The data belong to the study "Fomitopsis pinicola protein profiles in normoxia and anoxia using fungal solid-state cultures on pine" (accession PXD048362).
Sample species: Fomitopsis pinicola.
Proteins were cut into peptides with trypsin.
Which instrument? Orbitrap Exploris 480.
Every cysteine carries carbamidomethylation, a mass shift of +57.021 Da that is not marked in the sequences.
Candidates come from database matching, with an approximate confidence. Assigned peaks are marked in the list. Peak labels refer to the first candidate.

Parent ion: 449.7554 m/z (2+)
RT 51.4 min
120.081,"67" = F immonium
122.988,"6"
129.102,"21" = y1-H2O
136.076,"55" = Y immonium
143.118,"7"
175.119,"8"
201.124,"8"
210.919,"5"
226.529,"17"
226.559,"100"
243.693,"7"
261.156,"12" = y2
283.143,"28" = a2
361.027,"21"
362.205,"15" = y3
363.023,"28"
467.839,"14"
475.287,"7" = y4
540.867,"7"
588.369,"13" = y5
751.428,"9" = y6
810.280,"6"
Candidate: FYLLTNK
Match probability: 99%
Alternatives: none
Mods: none | Elemental formula: C44H67N9O11 | Bonds covered: 5 of 6 | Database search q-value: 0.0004 | Source protein: Prolyl endopeptidase (FOMPIDRAFT_1035541, S8EF69) | Protein positions: 339-345 | Precursor neutral mass: 897.496 Da | Residues whose order the peaks leave open: N6-K7